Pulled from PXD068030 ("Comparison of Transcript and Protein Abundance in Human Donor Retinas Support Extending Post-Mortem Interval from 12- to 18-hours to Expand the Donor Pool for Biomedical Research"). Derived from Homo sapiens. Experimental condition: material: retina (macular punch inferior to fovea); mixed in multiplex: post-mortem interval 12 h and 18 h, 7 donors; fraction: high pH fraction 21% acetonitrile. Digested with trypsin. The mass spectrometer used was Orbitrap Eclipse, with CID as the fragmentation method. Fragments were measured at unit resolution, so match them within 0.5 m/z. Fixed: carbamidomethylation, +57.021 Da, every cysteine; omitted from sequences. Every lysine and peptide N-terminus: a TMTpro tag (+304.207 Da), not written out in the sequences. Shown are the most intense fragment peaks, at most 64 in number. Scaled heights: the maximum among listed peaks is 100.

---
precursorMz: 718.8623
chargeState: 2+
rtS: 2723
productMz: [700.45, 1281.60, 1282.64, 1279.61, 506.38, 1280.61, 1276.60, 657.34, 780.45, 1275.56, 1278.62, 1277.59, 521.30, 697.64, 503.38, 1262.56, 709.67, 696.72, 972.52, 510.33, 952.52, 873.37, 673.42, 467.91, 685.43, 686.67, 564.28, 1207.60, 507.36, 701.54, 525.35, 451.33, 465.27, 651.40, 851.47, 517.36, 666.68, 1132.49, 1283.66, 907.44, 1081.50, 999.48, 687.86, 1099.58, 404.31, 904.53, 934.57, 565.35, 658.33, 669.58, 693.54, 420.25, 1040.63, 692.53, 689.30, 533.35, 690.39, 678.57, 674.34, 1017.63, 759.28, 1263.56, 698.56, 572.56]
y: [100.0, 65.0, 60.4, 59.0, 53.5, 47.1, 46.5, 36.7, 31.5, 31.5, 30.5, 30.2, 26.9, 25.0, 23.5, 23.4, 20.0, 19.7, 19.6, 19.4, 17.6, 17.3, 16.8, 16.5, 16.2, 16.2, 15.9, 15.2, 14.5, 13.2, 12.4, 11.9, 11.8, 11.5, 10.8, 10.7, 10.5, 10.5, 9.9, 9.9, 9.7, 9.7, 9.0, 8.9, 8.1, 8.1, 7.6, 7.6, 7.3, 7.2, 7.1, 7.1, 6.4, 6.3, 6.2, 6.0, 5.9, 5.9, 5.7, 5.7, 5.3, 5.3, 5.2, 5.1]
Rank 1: CVSEATFYR, confident, 99%
Modifications: only the fixed ones; Formula: C57[13C]7H98N14[15N]2O19S; Calculated monoisotopic mass: 1435.7090 Da; Precursor mass error: +0.7 ppm; Intensity explained: 20%; Bond coverage: 8 of 8; Protein match: Uncharacterized protein KIAA0513 (KIAA0513, O60268); Position in protein: 149-157
Annotation: 657.34 y5 | 780.45 b4 | 1262.56 b8 | 972.52 y8 | 952.52 b6 | 873.37 y7 | 564.28 b2 | 465.27 b1 | 651.40 b3 | 851.47 b5 | 1081.50 b7-H2O | 1099.58 b7 | 934.57 b6-H2O | 565.35 b2 M+1 | 658.33 y5 M+1 | 1263.56 b8 M+1